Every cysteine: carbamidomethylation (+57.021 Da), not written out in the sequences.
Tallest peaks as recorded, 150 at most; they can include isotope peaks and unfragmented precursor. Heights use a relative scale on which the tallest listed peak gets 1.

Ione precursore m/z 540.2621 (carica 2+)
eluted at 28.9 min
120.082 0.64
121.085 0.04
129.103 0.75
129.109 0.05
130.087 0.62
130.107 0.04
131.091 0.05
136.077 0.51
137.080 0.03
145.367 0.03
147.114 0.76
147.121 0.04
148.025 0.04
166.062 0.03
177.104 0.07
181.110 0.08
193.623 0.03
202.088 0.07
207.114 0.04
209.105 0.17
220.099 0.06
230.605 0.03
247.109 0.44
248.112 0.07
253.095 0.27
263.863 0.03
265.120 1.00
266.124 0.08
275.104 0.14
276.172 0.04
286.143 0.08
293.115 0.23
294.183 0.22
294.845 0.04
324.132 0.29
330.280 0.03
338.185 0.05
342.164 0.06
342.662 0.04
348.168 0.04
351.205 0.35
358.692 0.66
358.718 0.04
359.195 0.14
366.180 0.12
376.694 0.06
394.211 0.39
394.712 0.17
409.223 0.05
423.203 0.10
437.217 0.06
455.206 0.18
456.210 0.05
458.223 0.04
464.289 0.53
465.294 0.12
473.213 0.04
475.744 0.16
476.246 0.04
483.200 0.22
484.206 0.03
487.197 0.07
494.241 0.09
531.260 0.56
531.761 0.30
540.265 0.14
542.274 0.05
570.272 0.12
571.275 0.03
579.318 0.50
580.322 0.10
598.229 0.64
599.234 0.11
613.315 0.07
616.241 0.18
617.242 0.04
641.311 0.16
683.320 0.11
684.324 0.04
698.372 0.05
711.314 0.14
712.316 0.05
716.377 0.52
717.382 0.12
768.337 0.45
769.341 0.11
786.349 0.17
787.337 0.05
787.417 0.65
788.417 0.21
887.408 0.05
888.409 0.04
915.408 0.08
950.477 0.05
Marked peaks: 147.114 y1, 294.183 y2, 351.205 y3, 464.289 y4, 579.318 y5, 716.377 y6, 358.692 y6^2+, 787.417 y7, 394.211 y7^2+, 950.477 y8, 475.744 y8^2+, 293.115 b2, 616.241 b5, 786.349 b7, 129.103 y1-18, 130.087 y1-17, 276.172 y2-18, 698.372 y6-18, 275.104 b2-18, 483.200 b4-18, 598.229 b5-18, 711.314 b6-18, 768.337 b7-18, 915.408 b8-18, 265.120 a2, 531.260 precursor-18^2+, 540.265 precursor^2+, 181.110 internal-AH-28, 209.105 internal-AH, 253.095 internal-HD, 286.143 internal-DIG, 324.132 internal-AHD, 366.180 internal-HDI, 423.203 internal-HDIG, 437.217 internal-AHDI, 487.197 internal-YAHD, 120.082 immonium F, 136.077 immonium Y, 121.085 immonium F M+1, 130.107 y1-18 M+1, 131.091 y1-17 M+1, 137.080 immonium Y M+1, 266.124 a2 M+1, 359.195 y6^2+ M+1, 394.712 y7^2+ M+1, 465.294 y4 M+1, 476.246 y8^2+ M+1, 484.206 b4-18 M+1, 531.761 precursor-18^2+ M+1, 580.322 y5 M+1, 599.234 b5-18 M+1, 617.242 b5 M+1, 712.316 b6-18 M+1, 717.382 y6 M+1, 769.341 b7-18 M+1, 788.417 y7 M+1
Peptide matches:
#1 EYAHDIGFK	99%
Mods: none
Calculated monoisotopic mass: 1078.5084 Da
Precursor error: +1.2 ppm
Cleavages seen: 8 of 8
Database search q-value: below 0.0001
From protein: Small ribosomal subunit protein uS14 (LOC113504907, A0A7E5WRE7)
Position in protein: 45-53
Protein's organism: Trichoplusia ni
Precursor neutral mass: 1078.510 Da
Residues whose order the peaks leave open: none

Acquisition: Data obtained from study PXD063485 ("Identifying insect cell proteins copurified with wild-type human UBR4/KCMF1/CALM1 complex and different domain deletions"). Sample source (organism): Trichoplusia ni. Experimental condition: strain: High Five cells; material: purified recombinant human UBR4/KCMF1/CALM1 complex with copurified insect proteins; extract: HisTrap affinity and size-exclusion purification. The peptides result from digestion with trypsin. Instrument and fragmentation method: Orbitrap Exploris 480, HCD.